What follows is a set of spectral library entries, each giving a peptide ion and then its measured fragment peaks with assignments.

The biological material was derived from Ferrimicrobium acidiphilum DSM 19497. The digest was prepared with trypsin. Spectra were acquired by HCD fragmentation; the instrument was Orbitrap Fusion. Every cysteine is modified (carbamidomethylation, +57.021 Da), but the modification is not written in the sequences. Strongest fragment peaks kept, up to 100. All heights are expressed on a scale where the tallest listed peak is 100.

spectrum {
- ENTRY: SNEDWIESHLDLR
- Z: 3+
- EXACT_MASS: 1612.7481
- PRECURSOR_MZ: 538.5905
# m/e;abundance (%);Ion
157.061;17.5;
159.092;29.9;W immonium
167.045;5.5;
173.383;10.5;
173.402;23.4;
174.087;7.4;a2
175.119;5.6;y1
184.072;3.0;b2-H2O
185.056;20.6;b2-NH3
199.072;2.4;
202.082;46.9;b2
226.083;2.4;internal-NE-H2O
227.466;2.9;
243.135;4.3;internal-IE
244.092;5.1;internal-NE
255.151;3.6;
272.176;13.4;internal-WI-CO
274.119;4.9;internal-DW-CO
286.103;5.0;
288.203;100.0;y2
296.084;2.4;
300.170;3.1;internal-WI
302.114;13.1;internal-DW
303.124;2.3;
314.098;20.9;b3-NH3
325.070;2.7;
327.190;8.9;y5^2
331.126;6.3;b3
339.130;3.4;
357.141;10.9;
366.175;3.4;internal-HLD
370.707;19.2;y6^2
395.135;4.5;
403.230;11.2;y3
411.114;7.6;
413.147;5.5;internal-EDW-H2O
415.198;4.3;internal-DWI
426.223;18.9;y7-H2O^2
429.125;17.8;b4-NH3
431.157;10.9;internal-EDW
435.228;27.8;y7^2
446.152;4.6;b4
453.215;5.0;
453.794;3.9;
483.264;2.8;
491.770;65.2;y8^2
497.572;4.9;
498.235;6.1;
504.245;3.3;
509.588;2.9;
516.315;17.3;y4
520.908;6.7;
526.912;15.8;
527.245;16.7;
532.587;6.1;precursor-H2O^3
533.251;9.7;
564.247;3.1;
569.194;4.5;
576.296;19.1;y9-NH3^2
582.253;9.8;
584.810;60.5;y9^2
587.211;6.3;
597.201;3.0;
615.203;6.3;b5-NH3
633.321;3.1;y10-H2O^2
633.812;5.1;y10-NH3^2
642.323;45.0;y10^2
653.375;17.0;y5
673.286;2.8;
680.426;3.8;
695.337;12.0;
697.839;23.9;y11-H2O^2
698.341;26.1;y11-H2O^2 iso1
706.845;54.5;y11^2
711.840;4.9;
712.335;5.9;
715.831;2.9;
740.405;45.1;y6
746.347;6.1;
755.359;7.4;y12-NH3^2
755.857;9.5;y12-NH3^2 iso1
760.338;6.0;
763.869;5.7;y12^2
769.345;3.8;
769.837;5.9;
793.503;4.0;
851.435;6.0;y7-H2O
864.389;4.6;
869.447;86.8;y7
881.413;12.2;
982.528;26.2;y8
996.439;10.9;
997.444;11.8;
1107.475;8.2;
1125.483;14.6;
1168.606;4.3;y9
}
Conf.: high

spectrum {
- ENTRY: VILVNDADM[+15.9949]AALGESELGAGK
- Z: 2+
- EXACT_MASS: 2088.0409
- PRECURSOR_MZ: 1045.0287
# m/e;abundance (%);Ion
173.386;43.5;
173.405;30.4;
185.166;13.7;a2
186.859;9.8;
213.160;43.2;b2
326.244;49.0;b3
332.192;22.2;y4
445.281;15.3;y5
661.350;17.9;y7
815.441;14.3;
847.417;100.0;y9
930.467;13.9;
938.953;20.8;y19^2
960.500;44.9;y10
1031.539;36.2;y11
1060.537;19.4;
1102.576;22.6;y12
1225.619;40.4;b12-NH3
1249.624;14.4;
1364.640;27.3;y14
1365.673;16.5;
1435.674;18.9;y15
1550.689;28.3;y16
1664.741;70.3;y17
}
Conf.: high

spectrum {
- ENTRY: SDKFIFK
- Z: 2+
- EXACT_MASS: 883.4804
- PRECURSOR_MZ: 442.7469
# m/e;abundance (%);Ion
115.050;6.1;
120.081;38.6;F immonium
129.102;100.0;y1-H2O
129.241;2.0;
130.086;38.1;y1-NH3
131.081;3.6;
139.544;2.1;
147.113;56.0;y1
157.061;22.6;
166.810;2.2;
173.384;15.0;
173.403;22.0;
175.071;16.1;a2
175.119;2.3;
203.066;8.6;b2
226.119;13.6;
231.150;7.6;
233.165;12.1;internal-FI-CO
244.129;7.9;internal-DK
261.160;13.3;internal-FI
276.171;14.2;y2-H2O
282.165;5.2;
294.182;64.5;y2
295.140;2.9;
313.152;10.4;b3-H2O
331.162;17.5;b3
333.204;13.7;y5-NH3^2
341.718;11.8;y5^2
371.245;4.3;
389.256;7.7;y3-H2O
390.718;2.8;y6-NH3^2
391.201;4.1;internal-DKF
399.231;15.1;y6^2
407.266;17.5;y3
408.276;3.9;
426.239;3.6;
433.744;6.8;precursor-H2O^2
450.235;5.0;a4
460.222;28.8;b4-H2O
461.218;6.8;
478.231;46.9;b4
515.001;3.0;
536.324;6.3;y4-H2O
545.309;3.7;
546.292;4.5;
554.336;45.9;y4
563.320;7.7;a5
573.307;5.0;b5-H2O
580.281;3.3;
591.316;32.6;b5
625.298;6.5;
682.431;28.2;y5
738.384;8.0;b6
797.456;10.0;y6
}
Conf.: high